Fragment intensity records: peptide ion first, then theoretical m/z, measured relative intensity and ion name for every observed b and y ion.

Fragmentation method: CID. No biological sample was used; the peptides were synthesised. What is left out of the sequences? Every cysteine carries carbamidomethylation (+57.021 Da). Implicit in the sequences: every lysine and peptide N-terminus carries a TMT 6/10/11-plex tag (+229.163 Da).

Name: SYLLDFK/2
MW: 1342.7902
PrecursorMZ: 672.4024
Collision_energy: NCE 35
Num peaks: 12
317.202 5 b1+
376.276 9 y1+
480.266 12 b2+
523.344 100 y2+
593.350 20 b3+
638.371 16 y3+
706.434 12 b4+
751.455 15 y4+
821.461 92 b5+
864.539 11 y5+
968.529 5 b6+
1027.603 9 y6+

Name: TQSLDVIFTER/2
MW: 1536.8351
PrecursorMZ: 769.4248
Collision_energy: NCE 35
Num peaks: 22
304.162 6 y2+
331.218 20 b1+
405.209 9 y3+
459.276 23 b2+
496.774 2 y8++
540.290 6 y9++
546.308 26 b3+
552.278 20 y4+
604.320 6 y10++
659.393 26 b4+
665.362 20 y5+
764.430 54 y6+
774.419 100 b5+
873.488 77 b6+
879.457 28 y7+
986.572 78 b7+
992.541 17 y8+
1079.573 40 y9+
1133.640 31 b8+
1207.632 25 y10+
1234.688 12 b9+
1363.731 42 b10+

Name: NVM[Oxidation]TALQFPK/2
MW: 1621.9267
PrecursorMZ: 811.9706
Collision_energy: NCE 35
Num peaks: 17
344.213 14 b1+
376.276 17 y1+
443.282 17 b2+
473.328 100 y2+
590.317 7 b3+
620.397 40 y3+
691.365 7 b4+
748.456 20 y4+
762.402 19 b5+
861.540 19 y5+
875.486 17 b6+
932.577 14 y6+
1003.544 34 b7+
1033.624 12 y7+
1150.613 45 b8+
1180.660 10 y8+
1279.728 5 y9+

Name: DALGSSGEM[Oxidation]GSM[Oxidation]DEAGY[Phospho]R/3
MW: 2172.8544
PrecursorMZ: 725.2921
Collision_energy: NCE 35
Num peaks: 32
273.607 1 y4++
338.129 3 y5++
345.197 9 b1+
416.234 5 b2+
418.149 8 y2+
469.160 3 y7++
475.170 32 y3+
512.676 8 y8++
529.318 27 b3+
541.186 18 y9++
546.207 27 y4+
586.340 14 b4+
614.704 33 y10++
673.372 24 b5+
675.250 33 y5+
679.225 20 y11++
707.736 100 y12++
751.252 9 y13++
760.404 18 b6+
790.277 23 y6+
817.425 8 b7+
823.279 8 y15++
879.821 6 y16++
915.340 9 y17++
937.312 14 y7+
946.468 25 b8+
1024.344 5 y8+
1081.366 15 y9+
1093.503 15 b9+
1150.525 4 b10+
1228.401 4 y10+
1237.557 4 b11+

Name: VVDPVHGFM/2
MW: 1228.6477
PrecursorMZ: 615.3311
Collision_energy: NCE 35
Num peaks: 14
329.239 2 b1+
354.148 1 y3+
428.307 2 b2+
438.761 31 b6++
467.271 61 b7++
491.207 30 y4+
540.806 48 b8++
543.334 100 b3+
640.387 2 b4+
687.328 56 y6+
739.455 64 b5+
802.355 1 y7+
876.514 8 b6+
901.424 2 y8+